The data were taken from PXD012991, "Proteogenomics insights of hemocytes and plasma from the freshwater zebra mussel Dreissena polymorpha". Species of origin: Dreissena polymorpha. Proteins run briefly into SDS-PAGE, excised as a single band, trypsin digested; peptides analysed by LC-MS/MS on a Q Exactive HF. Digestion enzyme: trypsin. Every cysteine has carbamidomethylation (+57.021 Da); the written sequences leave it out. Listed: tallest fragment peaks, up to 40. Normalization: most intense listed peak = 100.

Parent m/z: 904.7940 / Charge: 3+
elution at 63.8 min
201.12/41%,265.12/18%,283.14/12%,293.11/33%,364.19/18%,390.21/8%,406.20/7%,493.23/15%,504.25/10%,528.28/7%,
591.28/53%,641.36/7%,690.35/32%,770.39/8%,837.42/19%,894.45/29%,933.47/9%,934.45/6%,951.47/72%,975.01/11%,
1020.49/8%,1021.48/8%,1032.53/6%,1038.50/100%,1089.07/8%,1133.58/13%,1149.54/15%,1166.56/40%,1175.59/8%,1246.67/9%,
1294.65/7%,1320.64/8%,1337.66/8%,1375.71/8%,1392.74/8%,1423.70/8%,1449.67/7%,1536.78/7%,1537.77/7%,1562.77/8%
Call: TVYELDGNKLLEK(+43.01)QSGGFVSNNTR (confidence 0.90)
Elemental formula: C116H186N34O41
Theoretical neutral mass: 2711.3515 Da
Mass error: +3.2 ppm
Matched intensity: 82%
Cleavages seen: 16 of 23
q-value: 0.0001
Observed mass: 2711.360 Da
Marked peaks:
390.21 y3+
504.25 y4+
591.28 y5+
690.35 y6+
837.42 y7+
894.45 y8+
951.47 y9+
1038.50 y10+
1166.56 y11+
1337.66 y12+
201.12 b2+
364.19 b3+
493.23 b4+
1020.49 b9+
1133.58 b10+
1246.67 b11+
1375.71 b12+
1149.54 y11-NH3+
1320.64 y12-NH3+
1449.67 y13-NH3+
1562.77 y14-NH3+
265.12 int. YE-CO
293.11 int. YE
406.20 int. YEL